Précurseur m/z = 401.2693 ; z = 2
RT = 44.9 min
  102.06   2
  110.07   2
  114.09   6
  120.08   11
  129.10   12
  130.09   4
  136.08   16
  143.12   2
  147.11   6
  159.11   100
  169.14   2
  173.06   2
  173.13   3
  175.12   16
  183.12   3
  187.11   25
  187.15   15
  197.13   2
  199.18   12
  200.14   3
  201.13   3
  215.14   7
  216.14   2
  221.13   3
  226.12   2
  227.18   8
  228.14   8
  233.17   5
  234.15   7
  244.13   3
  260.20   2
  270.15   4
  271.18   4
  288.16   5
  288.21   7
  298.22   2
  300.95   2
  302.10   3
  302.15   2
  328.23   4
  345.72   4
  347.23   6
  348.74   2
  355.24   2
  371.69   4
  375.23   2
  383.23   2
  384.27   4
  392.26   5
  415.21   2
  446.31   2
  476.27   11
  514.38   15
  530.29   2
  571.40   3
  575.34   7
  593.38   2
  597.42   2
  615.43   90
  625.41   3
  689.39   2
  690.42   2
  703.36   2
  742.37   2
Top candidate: SVTILIR
Estimated confidence: favoured, 80%
Also possible: another sequence or form (outside chance, 20%)
Peak assignments: 159.11 (a2) | 173.13 (int VT-CO) | 175.12 (y1) | 183.12 (int VT-H2O) | 187.11 (b2) | 187.15 (int TI-CO) | 197.13 (int TI-H2O) | 199.18 (int IL-CO) | 201.13 (int VT) | 215.14 (int TI) | 227.18 (int IL) | 270.15 (b3-H2O) | 271.18 (y2-NH3) | 288.16 (b3) | 288.21 (y2) | 328.23 (int TIL) | 348.74 (y6-H2O++) | 383.23 (b4-H2O) | 392.26 (prec-H2O++) | 514.38 (y4) | 597.42 (y5-H2O) | 615.43 (y5)

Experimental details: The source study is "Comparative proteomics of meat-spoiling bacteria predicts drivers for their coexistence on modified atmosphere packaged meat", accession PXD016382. Sample details: material: bacterial cells; medium: meat simulation medium; time: exponential growth phase. Proteins were subjected to digestion with trypsin. Measured on Q Exactive HF-X (HCD).